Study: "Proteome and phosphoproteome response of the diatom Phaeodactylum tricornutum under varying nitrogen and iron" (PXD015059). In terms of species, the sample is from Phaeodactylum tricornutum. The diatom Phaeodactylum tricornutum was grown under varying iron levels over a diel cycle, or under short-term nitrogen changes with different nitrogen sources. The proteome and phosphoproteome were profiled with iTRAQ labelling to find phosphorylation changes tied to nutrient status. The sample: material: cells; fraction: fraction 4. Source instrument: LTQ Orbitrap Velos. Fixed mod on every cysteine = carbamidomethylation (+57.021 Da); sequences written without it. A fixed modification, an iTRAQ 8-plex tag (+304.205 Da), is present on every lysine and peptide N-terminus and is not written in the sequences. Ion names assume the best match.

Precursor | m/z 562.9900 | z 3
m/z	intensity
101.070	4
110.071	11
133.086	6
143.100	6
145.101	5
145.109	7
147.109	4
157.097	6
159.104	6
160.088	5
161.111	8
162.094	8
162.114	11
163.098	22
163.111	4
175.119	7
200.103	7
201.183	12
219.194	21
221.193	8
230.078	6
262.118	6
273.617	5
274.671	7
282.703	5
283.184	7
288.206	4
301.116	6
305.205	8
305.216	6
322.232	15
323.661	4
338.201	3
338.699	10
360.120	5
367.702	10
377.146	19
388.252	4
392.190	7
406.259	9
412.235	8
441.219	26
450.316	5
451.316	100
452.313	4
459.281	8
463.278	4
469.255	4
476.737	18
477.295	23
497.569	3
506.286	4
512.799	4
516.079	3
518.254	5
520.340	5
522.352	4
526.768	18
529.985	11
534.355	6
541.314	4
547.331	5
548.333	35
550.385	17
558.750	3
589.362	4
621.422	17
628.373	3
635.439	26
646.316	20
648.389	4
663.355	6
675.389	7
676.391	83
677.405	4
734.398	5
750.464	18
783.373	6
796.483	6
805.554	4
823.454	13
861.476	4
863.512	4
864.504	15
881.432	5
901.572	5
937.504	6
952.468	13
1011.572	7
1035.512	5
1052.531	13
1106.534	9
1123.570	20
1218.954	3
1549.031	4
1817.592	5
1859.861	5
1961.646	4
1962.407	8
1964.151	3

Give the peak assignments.
Q immonium (101.070); internal AQ (200.103); internal ND (230.078); internal FN (262.118); y_2++ (282.703); internal NDA (301.116); cleaved tag (305.216); internal FND (377.146); b_1 (406.259); y_1 (451.316); y_1 M+1 (452.313); b_2-H2O (459.281); b_2 (477.295); y_6++ (506.286); a_3 (520.340); b_3 (548.333); y_3 (635.439); a_4 (648.389); b_4 (676.391); b_4 M+1 (677.405); y_4 (750.464); b_5 (823.454); y_5 (864.504); b_6 (937.504); y_6 (1011.572); b_7-NH3 (1035.512); b_7 (1052.531); b_8-NH3 (1106.534); b_8 (1123.570)

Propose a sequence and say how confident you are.
TAAQFNDALK (prob. 99%)

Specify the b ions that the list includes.
b1, b2, b3, b4, b5, b6, b7 and b8.

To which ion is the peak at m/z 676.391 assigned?
The peak at m/z 676.391 belongs to b_4, i.e. the first 4 residues (TAAQ), charge 1+.